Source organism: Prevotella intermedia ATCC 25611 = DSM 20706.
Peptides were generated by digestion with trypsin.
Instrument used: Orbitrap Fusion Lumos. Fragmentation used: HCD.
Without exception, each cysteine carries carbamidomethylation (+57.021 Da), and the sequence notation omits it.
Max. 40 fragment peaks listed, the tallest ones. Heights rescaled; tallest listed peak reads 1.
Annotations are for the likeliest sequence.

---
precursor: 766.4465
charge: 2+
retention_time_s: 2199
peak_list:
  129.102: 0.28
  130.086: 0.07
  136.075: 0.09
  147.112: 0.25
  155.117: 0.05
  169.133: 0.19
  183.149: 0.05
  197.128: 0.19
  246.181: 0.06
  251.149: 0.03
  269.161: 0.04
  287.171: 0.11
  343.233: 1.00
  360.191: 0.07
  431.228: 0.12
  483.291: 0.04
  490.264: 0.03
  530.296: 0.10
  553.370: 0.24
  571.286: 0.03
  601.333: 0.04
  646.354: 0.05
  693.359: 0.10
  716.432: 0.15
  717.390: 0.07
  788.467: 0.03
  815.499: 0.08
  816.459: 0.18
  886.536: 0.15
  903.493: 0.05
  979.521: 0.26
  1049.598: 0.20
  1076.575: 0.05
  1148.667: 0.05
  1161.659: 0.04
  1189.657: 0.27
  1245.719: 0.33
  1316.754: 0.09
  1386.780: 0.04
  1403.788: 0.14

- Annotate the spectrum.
  147.112 (y_1), 246.181 (y_2), 343.233 (y_3), 553.370 (y_5), 716.432 (y_6), 815.499 (y_7), 886.536 (y_8), 1049.598 (y_9), 1148.667 (y_10), 1245.719 (y_11), 1316.754 (y_12), 1403.788 (y_13), 287.171 (b_3), 483.291 (b_5), 646.354 (b_6), 717.390 (b_7), 816.459 (b_8), 979.521 (b_9), 490.264 (b_9^2), 1076.575 (b_10), 1189.657 (b_11), 129.102 (y_1-H2O), 130.086 (y_1-NH3), 269.161 (b_3-H2O), 788.467 (a_8), 1161.659 (a_11), 169.133 (internal PV-CO), 197.128 (internal PV), 360.191 (internal PVY), 431.228 (internal APVY), 530.296 (internal PVYAV), 693.359 (internal PVYAVY), 136.075 (immonium Y)

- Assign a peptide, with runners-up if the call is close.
  KSAPVYAVYPIPVK
Confidence in the match: 0.99